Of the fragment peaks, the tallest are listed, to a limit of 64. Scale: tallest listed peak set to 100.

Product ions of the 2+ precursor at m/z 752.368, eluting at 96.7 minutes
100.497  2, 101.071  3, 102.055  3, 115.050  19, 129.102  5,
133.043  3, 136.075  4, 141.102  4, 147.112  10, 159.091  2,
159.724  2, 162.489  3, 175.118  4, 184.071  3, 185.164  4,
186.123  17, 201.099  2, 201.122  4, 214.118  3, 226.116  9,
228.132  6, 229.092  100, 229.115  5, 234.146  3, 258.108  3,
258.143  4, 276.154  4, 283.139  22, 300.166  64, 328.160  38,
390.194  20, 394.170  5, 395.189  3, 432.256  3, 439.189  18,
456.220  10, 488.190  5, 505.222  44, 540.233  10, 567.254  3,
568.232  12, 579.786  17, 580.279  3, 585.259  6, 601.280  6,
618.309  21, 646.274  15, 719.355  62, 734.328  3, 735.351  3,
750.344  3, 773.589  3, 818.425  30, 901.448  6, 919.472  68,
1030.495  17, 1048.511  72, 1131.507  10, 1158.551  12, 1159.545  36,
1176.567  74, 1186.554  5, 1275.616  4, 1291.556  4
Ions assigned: y1 +K = 147.11; y2 +E = 276.15; y3 +N = 390.19; y4 +D = 505.22; y5 +I = 618.31; y6 +T = 719.36; y7 +V = 818.43; y8 +T = 919.47; y9 +E = 1048.51; y10 +Q = 1176.57; b2 +GG = 115.05; b3 +N = 229.09; b4 +V = 328.16; b5 +Q = 456.22; b6 +E = 585.26; y1-H2O = 129.10; y2-H2O = 258.14; y4-NH3 = 488.19; y5-NH3 = 601.28; y8-H2O = 901.45; y9-H2O = 1030.50; y10-H2O = 1158.55; y10-NH3 = 1159.55; y10-H2O(2+) = 579.79; y10-NH3(2+) = 580.28; b5-NH3 = 439.19; b6-H2O = 567.25; b6-NH3 = 568.23; a3 = 201.10; a4 = 300.17; internal NV-CO = 186.12; internal TV = 201.12; internal NV = 214.12; internal VQ = 228.13; internal ID = 229.12; internal QE = 258.11; imm(Q) = 101.07; imm(E) = 102.06
Putative peptide: GGNVQETVTIDNEK
Match probability: 0.99
PTMs: none | Chemical formula: C61H102N18O26 | Calculated monoisotopic mass: 1502.7213 Da | Explained intensity: 86% | Backbone bonds with an ion: 12 of 13 | From protein: Gastrokine-2 (GKN2, Q86XP6) | Residues: 33-46 | Neutral mass: 1502.721 Da

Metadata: The sample was prepared from Homo sapiens. Conditions of this sample: fraction: 03. Fragmented using HCD.